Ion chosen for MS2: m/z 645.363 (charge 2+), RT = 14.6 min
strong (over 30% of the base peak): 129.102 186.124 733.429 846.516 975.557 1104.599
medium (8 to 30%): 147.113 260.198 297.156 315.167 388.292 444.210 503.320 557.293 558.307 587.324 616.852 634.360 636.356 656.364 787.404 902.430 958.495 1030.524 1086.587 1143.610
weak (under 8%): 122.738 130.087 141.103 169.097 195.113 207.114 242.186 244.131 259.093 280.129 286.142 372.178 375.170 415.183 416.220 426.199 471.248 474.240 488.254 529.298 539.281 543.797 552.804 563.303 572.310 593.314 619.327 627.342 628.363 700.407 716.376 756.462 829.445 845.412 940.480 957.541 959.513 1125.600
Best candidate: GKEEIVMDKIK - very high, 99%
Modifications: none | Molecular formula: C56H100N14O18S | Theoretical neutral mass: 1288.7061 Da | Intensity explained: 89% | Backbone bonds with an ion: 10 of 10 | Protein: Proline--tRNA ligase (proS, Q6LZD3) | Order not fixed by the main ion series: none
Fragment annotation:
ion	m/z
y1	147.113
y2	260.198
y3	388.292
y4	503.320
y5	634.360
y6	733.429
y7	846.516
y8	975.557
y9	1104.599
y9^2+	552.804
y10^2+	616.852
b2	186.124
b3	315.167
b4	444.210
b5	557.293
b6	656.364
b7	787.404
b8	902.430
b9	1030.524
b10	1143.610
b10^2+	572.310
y1-H2O	129.102
y1-NH3	130.087
y2-H2O	242.186
y8-H2O	957.541
y9-H2O	1086.587
y9-H2O^2+	543.797
b2-NH3	169.097
b3-H2O	297.156
b4-H2O	426.199
b5-H2O	539.281
b10-H2O	1125.600
b10-H2O^2+	563.303
a5	529.298
a6	628.363
precursor-H2O^2+	636.356
int. DK	244.131
int. EE	259.093
int. EEI	372.178
int. MDK	375.170
int. EEIV	471.248
int. VMDK	474.240
int. MDKI	488.254

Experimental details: Species in the dataset: Nitratidesulfovibrio vulgaris str. Hildenborough and Methanococcus maripaludis S2. Sample conditions: treatment: monoculture; material: whole cells; medium: CCMA medium, anaerobic, 37 °C; time: stationary phase. Cleavage enzyme: trypsin. The instrument in this experiment was Orbitrap Exploris 480; ions were fragmented by HCD.